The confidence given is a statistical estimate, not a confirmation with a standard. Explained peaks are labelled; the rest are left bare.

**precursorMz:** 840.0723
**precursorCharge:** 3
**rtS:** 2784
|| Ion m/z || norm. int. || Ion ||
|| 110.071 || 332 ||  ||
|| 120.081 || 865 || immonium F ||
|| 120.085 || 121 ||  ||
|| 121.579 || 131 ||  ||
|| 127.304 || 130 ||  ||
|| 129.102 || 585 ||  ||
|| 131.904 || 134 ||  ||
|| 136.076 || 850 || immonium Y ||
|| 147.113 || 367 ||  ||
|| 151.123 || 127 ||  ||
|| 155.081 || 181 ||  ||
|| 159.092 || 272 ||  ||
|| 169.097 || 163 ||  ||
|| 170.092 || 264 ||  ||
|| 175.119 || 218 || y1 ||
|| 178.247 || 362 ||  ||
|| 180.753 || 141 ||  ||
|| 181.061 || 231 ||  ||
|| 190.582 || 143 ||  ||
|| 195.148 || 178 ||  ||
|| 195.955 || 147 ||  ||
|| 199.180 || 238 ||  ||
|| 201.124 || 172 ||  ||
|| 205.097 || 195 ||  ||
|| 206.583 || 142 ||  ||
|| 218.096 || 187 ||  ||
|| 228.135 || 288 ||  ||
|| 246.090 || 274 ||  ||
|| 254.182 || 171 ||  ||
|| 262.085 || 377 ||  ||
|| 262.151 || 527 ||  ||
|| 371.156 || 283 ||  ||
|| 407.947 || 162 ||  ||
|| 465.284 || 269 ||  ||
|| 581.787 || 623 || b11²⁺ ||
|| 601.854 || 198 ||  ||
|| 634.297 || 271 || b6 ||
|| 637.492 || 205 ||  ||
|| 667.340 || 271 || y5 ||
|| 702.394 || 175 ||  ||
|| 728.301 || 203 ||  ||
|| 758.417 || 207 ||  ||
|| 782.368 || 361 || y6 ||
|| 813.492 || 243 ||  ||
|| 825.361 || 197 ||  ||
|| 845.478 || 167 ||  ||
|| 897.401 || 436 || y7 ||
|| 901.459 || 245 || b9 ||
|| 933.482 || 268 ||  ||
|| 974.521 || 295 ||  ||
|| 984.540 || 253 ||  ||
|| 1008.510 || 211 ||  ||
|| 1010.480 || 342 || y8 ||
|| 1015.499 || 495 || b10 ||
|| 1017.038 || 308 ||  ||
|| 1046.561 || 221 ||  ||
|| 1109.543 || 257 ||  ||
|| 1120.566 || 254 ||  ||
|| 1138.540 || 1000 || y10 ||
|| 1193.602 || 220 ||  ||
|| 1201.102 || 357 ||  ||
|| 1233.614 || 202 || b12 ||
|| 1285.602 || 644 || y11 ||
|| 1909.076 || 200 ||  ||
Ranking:
- RSGVM(+15.99)SPGLNFAFGAIDDSYIER (0.99)
Modifications: oxidation on M5
Intensity explained: 37%
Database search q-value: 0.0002
Precursor neutral mass: 2517.195 Da
Order not fixed by the main ion series: R1-S6, P7-L9, G14-A15, S19-E22

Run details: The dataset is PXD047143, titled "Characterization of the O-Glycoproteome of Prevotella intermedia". Sampled organism(s): Prevotella intermedia ATCC 25611 = DSM 20706. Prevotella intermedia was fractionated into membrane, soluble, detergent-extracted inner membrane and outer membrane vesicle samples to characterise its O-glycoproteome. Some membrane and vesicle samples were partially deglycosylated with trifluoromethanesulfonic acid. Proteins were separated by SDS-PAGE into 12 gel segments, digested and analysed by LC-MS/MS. Conditions of this sample: strain: ATCC 25611. Peptides were generated by digestion with trypsin. Acquired on Orbitrap Fusion Lumos.